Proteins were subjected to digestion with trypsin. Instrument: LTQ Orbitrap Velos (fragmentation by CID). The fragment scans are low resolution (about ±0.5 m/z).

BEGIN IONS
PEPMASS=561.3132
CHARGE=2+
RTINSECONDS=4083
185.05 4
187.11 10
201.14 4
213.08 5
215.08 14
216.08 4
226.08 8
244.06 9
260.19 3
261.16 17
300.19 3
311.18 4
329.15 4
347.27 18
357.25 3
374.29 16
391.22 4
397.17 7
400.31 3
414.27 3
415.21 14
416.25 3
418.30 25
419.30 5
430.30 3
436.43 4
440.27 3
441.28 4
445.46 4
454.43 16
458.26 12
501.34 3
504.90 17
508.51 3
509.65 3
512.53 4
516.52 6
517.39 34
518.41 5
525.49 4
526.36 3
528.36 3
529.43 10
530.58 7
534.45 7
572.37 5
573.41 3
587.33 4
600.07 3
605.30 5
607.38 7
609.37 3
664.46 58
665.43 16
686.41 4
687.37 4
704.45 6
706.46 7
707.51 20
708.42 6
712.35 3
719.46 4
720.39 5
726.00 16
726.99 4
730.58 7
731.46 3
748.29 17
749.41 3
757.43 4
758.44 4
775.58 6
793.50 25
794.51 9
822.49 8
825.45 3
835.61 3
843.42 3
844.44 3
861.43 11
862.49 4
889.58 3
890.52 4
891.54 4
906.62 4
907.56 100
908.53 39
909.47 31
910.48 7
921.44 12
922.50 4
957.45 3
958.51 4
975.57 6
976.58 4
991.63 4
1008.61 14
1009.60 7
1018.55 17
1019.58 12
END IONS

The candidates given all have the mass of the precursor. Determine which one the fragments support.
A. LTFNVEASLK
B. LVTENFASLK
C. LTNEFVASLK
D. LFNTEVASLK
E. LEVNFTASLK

C, i.e. LTNEFVASLK. b and y ions matched: 12 for A, 11 for B, 19 for C, 14 for D and 10 for E.

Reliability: secure
What each peak is:
- y8, 907.56
- y6, 664.46
- y8 13C, 908.53
- y5, 517.39
- y4, 418.30
- y7, 793.50
- y3, 347.27
- y9++, 504.90
- y8++, 454.43
- y6 13C, 665.43
- b2, 215.08
- y9, 1008.61
- b4, 458.26
- a2, 187.11
- y7 13C, 794.51
- y9 13C, 1009.60
- b6, 704.45
- b9, 975.57
- b5, 605.30
- y4 13C, 419.30
- y5 13C, 518.41
- b9-NH3, 958.51
- b6-NH3, 687.37
- b3-H2O, 311.18
- b7-NH3, 758.44
- b6-H2O, 686.41
- y8-NH3, 890.52
- b8, 862.49
- b5-H2O, 587.33
- b7-H2O, 757.43
- b4-NH3, 441.28
- b9 13C, 976.58
- y8-H2O, 889.58
- y2, 260.19
- b4-H2O, 440.27
- a4, 430.30
- y4-H2O, 400.31